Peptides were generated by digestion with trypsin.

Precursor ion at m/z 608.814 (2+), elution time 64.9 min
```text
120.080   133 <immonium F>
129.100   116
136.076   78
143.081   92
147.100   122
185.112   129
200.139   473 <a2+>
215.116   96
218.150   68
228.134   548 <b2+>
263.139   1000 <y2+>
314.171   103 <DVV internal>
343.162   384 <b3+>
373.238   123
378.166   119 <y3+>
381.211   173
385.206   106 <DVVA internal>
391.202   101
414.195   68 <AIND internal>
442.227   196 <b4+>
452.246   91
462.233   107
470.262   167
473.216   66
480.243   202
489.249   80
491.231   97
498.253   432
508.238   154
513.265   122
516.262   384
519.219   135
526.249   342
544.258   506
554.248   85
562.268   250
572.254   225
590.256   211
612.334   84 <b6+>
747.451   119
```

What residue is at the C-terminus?
F, that is, phenylalanine.

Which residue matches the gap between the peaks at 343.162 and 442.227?
The step is 99.065; valine (V) has residue mass 99.068 and matches it.

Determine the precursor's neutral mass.
The expression (m/z − 1.00728) × 2 evaluates to 1215.613 Da.

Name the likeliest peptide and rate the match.
NIDVVAINDPF
Conf.: 0.99

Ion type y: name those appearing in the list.
y2 and y3.

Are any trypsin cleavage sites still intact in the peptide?
No missed cleavages.

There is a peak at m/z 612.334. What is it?
At m/z 612.334 the ion is b6+, which denotes the first 6 residues (NIDVVA), charge 1+.